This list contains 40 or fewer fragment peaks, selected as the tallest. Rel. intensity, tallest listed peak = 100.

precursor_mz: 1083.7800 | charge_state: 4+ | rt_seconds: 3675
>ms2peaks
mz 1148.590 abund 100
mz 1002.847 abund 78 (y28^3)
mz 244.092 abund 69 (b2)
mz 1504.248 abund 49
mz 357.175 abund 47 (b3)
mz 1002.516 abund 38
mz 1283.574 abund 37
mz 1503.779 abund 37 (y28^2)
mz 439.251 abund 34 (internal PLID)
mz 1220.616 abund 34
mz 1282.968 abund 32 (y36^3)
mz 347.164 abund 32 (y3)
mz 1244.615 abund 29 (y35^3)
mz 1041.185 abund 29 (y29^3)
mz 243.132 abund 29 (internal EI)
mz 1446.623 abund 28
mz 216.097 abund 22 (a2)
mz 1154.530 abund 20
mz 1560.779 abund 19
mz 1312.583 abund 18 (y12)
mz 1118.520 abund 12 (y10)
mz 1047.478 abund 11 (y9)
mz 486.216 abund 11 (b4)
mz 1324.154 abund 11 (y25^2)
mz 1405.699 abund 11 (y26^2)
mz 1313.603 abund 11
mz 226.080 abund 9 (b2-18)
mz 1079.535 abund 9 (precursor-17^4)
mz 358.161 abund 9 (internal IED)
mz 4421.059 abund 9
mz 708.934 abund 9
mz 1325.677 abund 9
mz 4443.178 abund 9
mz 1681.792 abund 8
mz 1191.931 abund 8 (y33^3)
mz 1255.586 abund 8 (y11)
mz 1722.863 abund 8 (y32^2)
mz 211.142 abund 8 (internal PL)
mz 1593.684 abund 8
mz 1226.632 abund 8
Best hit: NEIEDASEPLIDPVYGHGSQSLIN(+0.98)LLLTGHAVSNVWDGDR
Estimated probability: 40%
Next best: NEIEDASEPLIDPVYGHGSQSLINLLLTGHAVSNVWDGDR with an M+1 precursor, 25%; NEIEDASEPLIDPVYGHGSQ(+0.98)SLINLLLTGHAVSNVWDGDR, 25%
Observed mass: 4331.091 Da

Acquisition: Biological source: Homo sapiens. The protein sample was treated with trypsin for digestion. Fragmentation | HCD.